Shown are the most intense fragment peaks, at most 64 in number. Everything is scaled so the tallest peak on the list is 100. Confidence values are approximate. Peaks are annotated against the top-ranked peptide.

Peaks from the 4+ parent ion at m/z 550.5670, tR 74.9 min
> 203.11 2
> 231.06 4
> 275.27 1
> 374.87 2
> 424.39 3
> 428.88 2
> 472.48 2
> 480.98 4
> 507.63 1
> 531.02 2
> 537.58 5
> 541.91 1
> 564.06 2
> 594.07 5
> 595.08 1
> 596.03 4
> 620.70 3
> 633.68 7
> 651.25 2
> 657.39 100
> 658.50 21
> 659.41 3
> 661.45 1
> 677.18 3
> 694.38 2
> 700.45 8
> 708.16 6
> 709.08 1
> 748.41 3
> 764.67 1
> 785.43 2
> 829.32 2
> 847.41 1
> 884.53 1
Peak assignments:
y7 748.41
y8^2 424.39
y9^2 480.98
y10^2 537.58
y11^2 594.07
y13^2 708.16
y17^3 633.68
y18^3 657.39
b2 231.06
b11^2 620.70
b12^2 677.18
a2 203.11
Hits:
* TEAIKELVELLIVSGDVDKK - 99%
PTMs: none
Chemical formula: C98H171N23O33
Calculated monoisotopic mass: 2198.2410 Da
Mass error: -0.9 ppm
Matched intensity: 70%
Cleavages seen: 8 of 19
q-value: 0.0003
Measured neutral mass: 2198.239 Da
Order not fixed by the main ion series: T1-E2, I4-L7, V8-E9, S14-K20

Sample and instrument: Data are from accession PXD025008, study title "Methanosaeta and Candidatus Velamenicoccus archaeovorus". Conditions of this sample: run type: fraction series; organism: Methanosaeta and Candidatus Velamenicoccus archaeovorus (enrichment culture); material: cells; medium: methanogenic medium with limonene as carbon source; fraction: gel slice 10. Digestion was done with trypsin. For these measurements the instrument was LTQ Orbitrap Velos and fragmentation was done by CID. Fragment m/z values are accurate only to about 0.5.